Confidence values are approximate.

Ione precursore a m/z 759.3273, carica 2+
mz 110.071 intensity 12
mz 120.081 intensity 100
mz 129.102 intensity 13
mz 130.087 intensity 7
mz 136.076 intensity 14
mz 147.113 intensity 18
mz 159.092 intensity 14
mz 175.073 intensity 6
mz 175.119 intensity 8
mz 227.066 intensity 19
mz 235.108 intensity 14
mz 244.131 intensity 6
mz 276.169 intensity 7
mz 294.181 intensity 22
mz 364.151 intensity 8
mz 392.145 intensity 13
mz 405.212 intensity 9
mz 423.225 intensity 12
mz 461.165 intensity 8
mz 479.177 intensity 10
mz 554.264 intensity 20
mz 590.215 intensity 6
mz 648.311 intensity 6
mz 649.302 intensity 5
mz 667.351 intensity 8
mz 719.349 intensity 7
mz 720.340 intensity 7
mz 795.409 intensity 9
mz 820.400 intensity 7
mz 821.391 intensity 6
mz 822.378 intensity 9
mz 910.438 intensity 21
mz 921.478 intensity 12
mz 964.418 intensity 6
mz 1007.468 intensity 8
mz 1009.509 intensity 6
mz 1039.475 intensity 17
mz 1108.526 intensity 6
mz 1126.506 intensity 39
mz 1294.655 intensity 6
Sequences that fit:
1) (+42.01)-SDFSEDQIMEFK	confident
Mods: acetylation on the N-terminus | Precursor mass error: +0.6 ppm | Share of listed intensity explained: 72% | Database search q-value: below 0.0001 | Observed mass: 1516.640 Da
Explained peaks:
120.081 imm. F
129.102 y1-H2O
130.087 y1-NH3
147.113 y1
227.066 b2-H2O
235.108 FS internal
276.169 y2-H2O
294.181 y2
364.151 a3
392.145 b3
405.212 y3-H2O
423.225 y3
461.165 b4-H2O
479.177 b4
554.264 y4
590.215 b5-H2O
667.351 y5
795.409 y6
910.438 y7
1039.475 y8
1126.506 y9

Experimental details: The biological material was derived from Scophthalmus maximus. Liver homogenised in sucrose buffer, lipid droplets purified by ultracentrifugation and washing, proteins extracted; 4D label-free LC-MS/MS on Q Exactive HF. Sample conditions: material: liver lipid droplets; time: 48 hours post-injection; treatment: PBS injection (control). Proteolysis was carried out with trypsin. Acquisition details: instrument Q Exactive HF, fragmentation HCD.